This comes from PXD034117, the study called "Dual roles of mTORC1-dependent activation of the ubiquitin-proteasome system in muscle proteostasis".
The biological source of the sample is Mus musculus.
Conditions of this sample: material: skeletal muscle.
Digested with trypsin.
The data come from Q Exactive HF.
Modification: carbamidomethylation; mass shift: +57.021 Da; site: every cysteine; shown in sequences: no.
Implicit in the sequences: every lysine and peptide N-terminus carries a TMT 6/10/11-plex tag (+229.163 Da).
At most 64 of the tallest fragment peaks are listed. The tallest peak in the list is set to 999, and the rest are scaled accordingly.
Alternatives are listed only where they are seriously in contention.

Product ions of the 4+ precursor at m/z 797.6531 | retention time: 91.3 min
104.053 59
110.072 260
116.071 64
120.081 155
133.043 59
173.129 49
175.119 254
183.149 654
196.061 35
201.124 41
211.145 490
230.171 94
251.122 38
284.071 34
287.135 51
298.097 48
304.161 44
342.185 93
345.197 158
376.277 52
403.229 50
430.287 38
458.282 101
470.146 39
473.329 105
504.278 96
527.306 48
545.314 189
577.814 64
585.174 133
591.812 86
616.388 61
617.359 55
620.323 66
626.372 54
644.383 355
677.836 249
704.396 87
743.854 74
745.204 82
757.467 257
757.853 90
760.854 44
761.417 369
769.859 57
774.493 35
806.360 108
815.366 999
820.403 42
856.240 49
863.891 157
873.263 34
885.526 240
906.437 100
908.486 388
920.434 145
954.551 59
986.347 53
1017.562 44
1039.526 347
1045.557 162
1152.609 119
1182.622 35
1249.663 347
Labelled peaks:
ion	m/z
y1	175.119
y2	304.161
y3	403.229
y4	504.278
y5	617.359
y6	704.396
y7	761.417
y8	908.486
y9	1039.526
y10	1152.609
y11	1249.663
b1	345.197
b2	458.282
b3	545.314
b4	644.383
b5	757.467
b6	885.526
b7	1045.557
b8	1182.622
b8²⁺	591.812
b9²⁺	620.323
b10²⁺	677.836
b11²⁺	757.853
b12²⁺	815.366
b13²⁺	863.891
b14²⁺	920.434
y2-NH3	287.135
b3-H2O	527.306
b4-H2O	626.372
b12-H2O²⁺	806.360
a2	430.287
a4	616.388
a7	1017.562
internal-IS-CO	173.129
internal-PL-CO	183.149
internal-IS	201.124
internal-PL	211.145
internal-CH	298.097
internal-PLM	342.185
internal-CHGD	470.146
immonium M	104.053
immonium H	110.072
immonium F	120.081
immonium C(cam)	133.043
cleaved tag	230.171
Potential peptides:
#1 DISVLQCHGDCDPLVPLMFGSLTVER, confident
Formula: C135[13C]4H224N35[15N]O43S3; Precursor mass error: +3.7 ppm; Backbone bonds with an ion: 25 of 25; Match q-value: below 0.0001; Protein match: Acyl-protein thioesterase 1 (Lypla1, P97823)